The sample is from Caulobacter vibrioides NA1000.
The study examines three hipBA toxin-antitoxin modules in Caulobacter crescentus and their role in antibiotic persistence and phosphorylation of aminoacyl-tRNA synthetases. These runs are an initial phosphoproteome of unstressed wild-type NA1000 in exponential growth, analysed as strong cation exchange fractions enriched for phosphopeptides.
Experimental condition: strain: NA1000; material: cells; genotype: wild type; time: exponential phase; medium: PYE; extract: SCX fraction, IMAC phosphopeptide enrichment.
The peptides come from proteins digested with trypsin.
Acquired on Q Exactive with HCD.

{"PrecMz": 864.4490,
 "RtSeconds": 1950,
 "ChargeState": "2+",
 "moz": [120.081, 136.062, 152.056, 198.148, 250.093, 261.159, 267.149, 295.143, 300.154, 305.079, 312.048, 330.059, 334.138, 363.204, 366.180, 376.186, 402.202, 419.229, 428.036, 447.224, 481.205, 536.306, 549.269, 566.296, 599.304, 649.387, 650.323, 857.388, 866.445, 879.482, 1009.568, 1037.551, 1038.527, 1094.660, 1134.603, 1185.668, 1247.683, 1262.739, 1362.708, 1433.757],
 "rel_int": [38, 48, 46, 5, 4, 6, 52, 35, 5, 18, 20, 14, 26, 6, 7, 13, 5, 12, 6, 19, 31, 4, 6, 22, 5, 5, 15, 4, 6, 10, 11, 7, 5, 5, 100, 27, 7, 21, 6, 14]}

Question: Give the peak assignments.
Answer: imm F 120.081, internal FL 261.159, a2 267.149, b2 295.143, internal ADL 300.154, internal FAD 334.138, b3 366.180, internal FADL 447.224, b4 481.205, y4 536.306, internal PSATEI 599.304, y5 649.387, y7 879.482, y9 1037.551, y10 1134.603, y11 1247.683, y12 1362.708, y13 1433.757

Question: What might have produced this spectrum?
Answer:
  FFADLPSATEIEFLK (almost certain)